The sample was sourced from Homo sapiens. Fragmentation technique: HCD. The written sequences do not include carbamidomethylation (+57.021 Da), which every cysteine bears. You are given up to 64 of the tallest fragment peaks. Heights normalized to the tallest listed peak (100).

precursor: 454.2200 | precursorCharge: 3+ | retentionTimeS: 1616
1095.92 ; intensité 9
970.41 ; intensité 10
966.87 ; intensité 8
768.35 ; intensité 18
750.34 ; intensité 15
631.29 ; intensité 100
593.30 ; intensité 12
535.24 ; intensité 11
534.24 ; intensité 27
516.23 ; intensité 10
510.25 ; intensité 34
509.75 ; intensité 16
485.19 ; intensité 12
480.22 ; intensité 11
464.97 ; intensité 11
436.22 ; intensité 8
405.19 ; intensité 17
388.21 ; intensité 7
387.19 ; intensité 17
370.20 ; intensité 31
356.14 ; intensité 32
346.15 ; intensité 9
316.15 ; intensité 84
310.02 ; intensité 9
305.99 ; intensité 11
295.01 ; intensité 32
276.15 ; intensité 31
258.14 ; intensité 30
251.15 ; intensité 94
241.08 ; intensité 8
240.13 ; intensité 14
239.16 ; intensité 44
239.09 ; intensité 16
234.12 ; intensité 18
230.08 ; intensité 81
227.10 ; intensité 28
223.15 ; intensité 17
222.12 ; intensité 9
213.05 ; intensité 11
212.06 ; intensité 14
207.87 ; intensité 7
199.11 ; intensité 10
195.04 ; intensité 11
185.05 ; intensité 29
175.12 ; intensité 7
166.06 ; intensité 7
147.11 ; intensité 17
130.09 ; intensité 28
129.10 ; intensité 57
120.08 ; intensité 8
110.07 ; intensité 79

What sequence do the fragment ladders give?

The 3+ precursor ion, m/z 454.2200, has neutral mass 1359.638 Da.

y series, C-terminal residue first, counted from water plus a proton (19.018):
y1 147.11: +128.09 = K
y2 276.15: +129.04 = E
y3 405.19: +129.04 = E
y4 534.24: +129.05 = E
y5 631.29: +97.05 = P
y6 768.35: +137.06 = H
Delta (MH+ - last y): 592.30 = a gap that this step does not resolve

b series read N-terminus first; origin at a proton (1.007):
b2 230.08: +229.07 = possibly D + N (order not shown)
b4 480.22: +250.14 = possibly H + L/I (order not shown)
b5 593.30: +113.08 = L/I

Combined: [gap 229.07][gap 250.14]LHPEEEK. These steps give only the mass of each gap. Each L may be isoleucine.

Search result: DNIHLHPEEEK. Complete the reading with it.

DN weighs 229.070, for the gap of 229.07.
IH weighs 250.143, for the gap of 250.14.
Total: 1359.642 Da calculated, 1359.638 Da from the precursor.

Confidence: secure
Peak assignments:
y5+ 631.29
internal IH 251.15
y5++ 316.15
b2+ 230.08
Imm-H 110.07
y1-H2O+ 129.10
internal PEE 356.14
y2+ 276.15
y2-H2O+ 258.14
internal PE 227.10
y1-NH3+ 130.09
y4+ 534.24
y6+ 768.35
y3+ 405.19
y3-H2O+ 387.19
internal IH-CO 223.15
y1+ 147.11
y8++ 509.75
y6-H2O+ 750.34
b2-H2O+ 212.06
internal PEEE 485.19
b5+ 593.30
b2-NH3+ 213.05
b4+ 480.22
internal PE-CO 199.11
y4-H2O+ 516.23
internal HLH 388.21